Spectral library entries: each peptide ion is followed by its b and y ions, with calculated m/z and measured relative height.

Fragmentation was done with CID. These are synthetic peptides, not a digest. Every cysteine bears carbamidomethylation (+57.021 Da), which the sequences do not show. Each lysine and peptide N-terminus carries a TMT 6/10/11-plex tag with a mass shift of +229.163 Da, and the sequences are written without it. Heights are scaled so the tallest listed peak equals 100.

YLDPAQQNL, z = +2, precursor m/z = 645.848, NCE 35
246.145  19 y2
374.203  28 y3
393.234  9 b1
502.262  19 y4
506.318  34 b2
573.299  3 y5
621.345  84 b3
670.352  50 y6
785.379  19 y7
789.434  41 b5
898.463  12 y8
917.493  100 b6
1045.552  53 b7

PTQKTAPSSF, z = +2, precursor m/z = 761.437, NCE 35
253.118  2 y2
428.271  4 b2
437.203  14 y4
508.240  28 y5
543.340  100 b6^2+
556.329  5 b3
591.866  9 b7^2+
598.330  4 y9^2+
635.382  42 b8^2+
678.898  55 b9^2+
913.587  7 b4
966.546  7 y7
1014.635  10 b5
1085.672  31 b6
1094.604  4 y8
1195.652  3 y9

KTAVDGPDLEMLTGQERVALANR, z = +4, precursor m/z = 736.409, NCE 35
289.162  2 y2
294.218  3 b1^2+
344.742  7 b2^2+
360.199  2 y3
380.260  13 b3^2+
400.248  6 y7^2+
429.794  8 b4^2+
443.253  1 y12^3+
464.770  2 y8^2+
473.283  3 y4
486.933  4 y13^3+
487.308  100 b5^2+
515.818  10 b6^2+
528.799  1 y9^2+
544.320  7 y5
557.310  4 y10^2+
564.345  3 b7^2+
567.642  1 y15^3+
587.428  6 b1
605.984  3 y16^3+
607.834  7 y11^2+
621.858  29 b8^2+
638.335  3 y17^3+
643.389  9 y6
657.342  5 y18^3+
664.376  11 y12^2+
678.400  13 b9^2+
688.476  6 b2
695.685  5 y19^3+
728.707  1 y20^3+
729.896  2 y13^2+
742.922  18 b10^2+
752.386  3 y21^3+
759.513  5 b3
767.416  5 b17^3+
786.069  6 y22^3+
794.417  13 y14^2+
799.490  5 y7
800.438  10 b18^3+
808.442  7 b11^2+
824.117  11 b19^3+
850.959  45 y15^2+
858.581  8 b4
861.812  6 b20^3+
864.984  4 b12^2+
885.491  8 b21^3+
908.473  5 y16^2+
915.508  3 b13^2+
923.505  8 b22^3+
944.018  3 b14^2+
956.999  10 y17^2+
973.608  7 b5
985.510  98 y18^2+
1008.048  2 b15^2+
1030.630  4 b6
1043.023  7 y19^2+
1072.569  2 b16^2+
1092.557  7 y20^2+
1113.612  1 y10
1127.682  2 b7
1178.600  3 y22^2+
1235.672  1 b19^2+
1327.744  1 y12

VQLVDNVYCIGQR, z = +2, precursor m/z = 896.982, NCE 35
329.239  17 b1
360.199  5 y3
457.297  35 b2
473.283  4 y4
570.381  29 b3
633.314  11 y5
668.838  2 y11^2+
669.450  24 b4
784.477  93 b5
796.377  18 y6
898.520  5 b6
997.588  20 b7
1009.488  100 y8
1124.515  36 y9
1160.651  15 b8
1223.584  28 y10
1320.682  9 b9
1336.668  19 y11
1433.766  8 b10
1464.726  25 y12
1490.787  3 b11
1618.846  6 b12

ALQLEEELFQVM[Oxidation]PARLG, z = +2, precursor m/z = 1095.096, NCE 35
414.291  25 b2
513.314  75 y5
542.350  75 b3
655.434  50 b4
784.477  75 b5
824.424  25 y14^2+
887.477  25 y8
913.519  50 b6
1001.037  50 b15^2+
1034.545  50 y9
1042.562  100 b7
1057.579  25 b16^2+
1155.646  75 b8
1302.714  50 b9
1430.773  25 b10
1529.841  25 b11

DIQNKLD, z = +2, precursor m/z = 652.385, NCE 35
345.197  18 b1
458.281  8 b2
529.324  35 b5^2+
586.340  100 b3
604.387  9 y3
700.383  5 b4
718.430  10 y4
846.488  7 y5
959.572  17 y6
1057.641  2 b5

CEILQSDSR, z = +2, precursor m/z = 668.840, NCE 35
262.151  49 y2
353.180  1 y6^2+
377.178  3 y3
390.201  6 b1
464.210  2 y4
474.243  2 y8^2+
519.243  20 b2
592.269  5 y5
632.328  18 b3
705.353  8 y6
745.412  15 b4
818.437  16 y7
873.470  16 b5
947.479  9 y8
960.502  6 b6
1075.529  100 b7
1162.561  8 b8

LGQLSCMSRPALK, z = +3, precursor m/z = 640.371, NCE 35
329.228  4 y4^2+
343.254  30 b1
376.276  41 y1
400.276  7 b2
489.360  19 y2
516.315  4 y7^2+
528.334  30 b3
560.397  11 y3
596.331  7 y8^2+
631.831  15 b9^2+
657.450  100 y4
696.389  15 y10^2+
715.876  7 b11^2+
728.450  19 b5
760.418  11 y11^2+
772.418  37 b12^2+
788.929  93 y12^2+
888.481  19 b6
900.583  7 y6
1019.522  11 b7
1031.623  7 y7
1106.554  7 b8

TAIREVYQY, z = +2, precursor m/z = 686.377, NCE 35
310.140  2 y2
331.218  4 b1
336.224  4 b4^2+
400.745  10 b5^2+
402.255  5 b2
450.279  7 b6^2+
473.203  3 y3
515.339  8 b3
531.811  20 b7^2+
572.271  2 y4
595.840  100 b8^2+
671.440  2 b4
800.483  3 b5
857.415  6 y6
899.551  8 b6
970.499  6 y7
1041.536  14 y8
1062.615  13 b7
1190.673  3 b8

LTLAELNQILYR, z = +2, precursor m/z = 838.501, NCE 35
338.182  8 y2
343.254  38 b1
444.302  41 b2
451.266  10 y3
557.386  61 b3
560.311  1 y9^2+
564.350  12 y4
628.423  44 b4
667.377  1 y11^2+
692.409  18 y5
757.466  93 b5
806.452  38 y6
870.550  37 b6
919.536  64 y7
984.593  19 b7
1048.579  48 y8
1112.651  34 b8
1119.616  86 y9
1225.735  30 b9
1232.700  44 y10
1333.747  100 y11
1338.819  27 b10
1501.883  15 b11